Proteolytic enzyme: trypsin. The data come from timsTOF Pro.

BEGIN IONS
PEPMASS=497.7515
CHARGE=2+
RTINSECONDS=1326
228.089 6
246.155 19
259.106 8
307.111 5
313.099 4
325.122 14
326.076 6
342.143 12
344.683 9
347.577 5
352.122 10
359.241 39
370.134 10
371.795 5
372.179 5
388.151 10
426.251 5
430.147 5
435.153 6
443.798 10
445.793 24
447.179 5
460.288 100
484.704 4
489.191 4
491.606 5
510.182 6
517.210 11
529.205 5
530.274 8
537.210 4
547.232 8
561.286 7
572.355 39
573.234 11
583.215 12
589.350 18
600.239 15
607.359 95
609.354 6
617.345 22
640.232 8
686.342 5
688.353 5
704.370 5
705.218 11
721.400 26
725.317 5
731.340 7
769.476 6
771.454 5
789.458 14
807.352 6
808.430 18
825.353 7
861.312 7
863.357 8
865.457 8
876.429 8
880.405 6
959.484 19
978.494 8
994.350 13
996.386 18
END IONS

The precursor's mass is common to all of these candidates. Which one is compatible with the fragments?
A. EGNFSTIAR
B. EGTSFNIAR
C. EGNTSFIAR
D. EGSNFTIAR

The peptide is EGSNFTIAR (D). Matched b and y fragment ions: 5 for A, 4 for B, 5 for C and 8 for D.

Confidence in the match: very strong
Peak labels: 246.16: y2, 359.24: y3, 460.29: y4, 607.36: y5, 721.40: y6, 808.43: y7, 865.46: y8, 388.15: b4, 589.35: y5-H2O, 704.37: y6-NH3, 370.13: b4-H2O, 517.21: b5-H2O, 731.34: b7-H2O, 259.11: internal GSN